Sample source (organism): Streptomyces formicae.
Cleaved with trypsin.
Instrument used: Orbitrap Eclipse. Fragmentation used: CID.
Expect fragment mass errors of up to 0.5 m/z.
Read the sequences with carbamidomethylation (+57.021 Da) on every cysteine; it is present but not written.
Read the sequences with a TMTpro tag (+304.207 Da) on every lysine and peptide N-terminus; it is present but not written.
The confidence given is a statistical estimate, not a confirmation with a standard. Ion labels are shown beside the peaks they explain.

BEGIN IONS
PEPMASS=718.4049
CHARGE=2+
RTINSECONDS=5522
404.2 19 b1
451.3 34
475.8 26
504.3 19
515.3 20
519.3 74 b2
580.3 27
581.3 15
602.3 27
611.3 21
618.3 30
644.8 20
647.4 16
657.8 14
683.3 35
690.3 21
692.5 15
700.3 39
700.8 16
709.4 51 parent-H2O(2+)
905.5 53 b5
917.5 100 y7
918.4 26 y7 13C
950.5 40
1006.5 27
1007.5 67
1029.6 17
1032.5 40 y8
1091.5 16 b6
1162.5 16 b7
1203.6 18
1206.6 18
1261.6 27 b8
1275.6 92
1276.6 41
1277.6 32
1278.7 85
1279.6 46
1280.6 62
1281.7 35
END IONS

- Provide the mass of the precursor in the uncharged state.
  1434.795 Da. Working: subtract the proton mass 1.00728 from the m/z, then multiply by 2.

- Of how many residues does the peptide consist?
  9 residues.

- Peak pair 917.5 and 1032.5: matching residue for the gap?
  The step is 115.0; aspartate (D) has residue mass 115.0 and matches it.

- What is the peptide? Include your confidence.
  VDSWIWAVR
Probability correct: 99%

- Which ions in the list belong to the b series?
  b1, b2, b5, b6, b7 and b8.

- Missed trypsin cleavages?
  No, none.

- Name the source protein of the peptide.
  Ribosome-associated heat shock protein implicated in the recycling of the 50S subunit (KY5_1942, A0A291Q585), residues 35 to 43.